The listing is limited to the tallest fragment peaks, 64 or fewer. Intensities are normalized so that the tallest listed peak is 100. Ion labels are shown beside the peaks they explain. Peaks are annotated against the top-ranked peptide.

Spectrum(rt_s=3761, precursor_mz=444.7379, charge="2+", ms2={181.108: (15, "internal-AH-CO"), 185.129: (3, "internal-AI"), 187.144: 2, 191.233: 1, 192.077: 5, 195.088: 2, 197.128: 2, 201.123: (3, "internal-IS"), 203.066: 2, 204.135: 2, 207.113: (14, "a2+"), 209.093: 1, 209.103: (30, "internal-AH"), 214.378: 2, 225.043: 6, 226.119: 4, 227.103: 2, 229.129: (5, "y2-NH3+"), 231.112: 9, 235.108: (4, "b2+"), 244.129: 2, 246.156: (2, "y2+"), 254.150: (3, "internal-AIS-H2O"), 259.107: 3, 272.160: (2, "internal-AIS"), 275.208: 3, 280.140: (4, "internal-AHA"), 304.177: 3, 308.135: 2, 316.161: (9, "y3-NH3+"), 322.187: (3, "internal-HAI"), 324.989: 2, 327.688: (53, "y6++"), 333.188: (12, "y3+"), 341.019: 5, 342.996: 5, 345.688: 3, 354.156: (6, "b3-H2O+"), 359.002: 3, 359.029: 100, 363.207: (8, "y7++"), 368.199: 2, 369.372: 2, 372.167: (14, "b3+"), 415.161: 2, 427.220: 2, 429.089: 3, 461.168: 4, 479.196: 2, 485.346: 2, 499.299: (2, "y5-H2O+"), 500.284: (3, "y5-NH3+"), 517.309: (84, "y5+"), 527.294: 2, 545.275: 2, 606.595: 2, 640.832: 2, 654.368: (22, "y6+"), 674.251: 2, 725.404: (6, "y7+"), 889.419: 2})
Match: YAHAISAR, 0.98
Modifications: none | Chemical formula: C39H61N13O11 | Mass error: -0.1 ppm | Intensity explained: 60% | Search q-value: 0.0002 | Observed mass: 887.461 Da | Cleavage: one end was not made by the enzyme

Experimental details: This sample is of Chlorobaculum tepidum TLS origin. Experimental condition: material: whole cell lysate; time: 40 hours post incubation. Protein cleavage by trypsin. For these spectra the fragmentation method was HCD.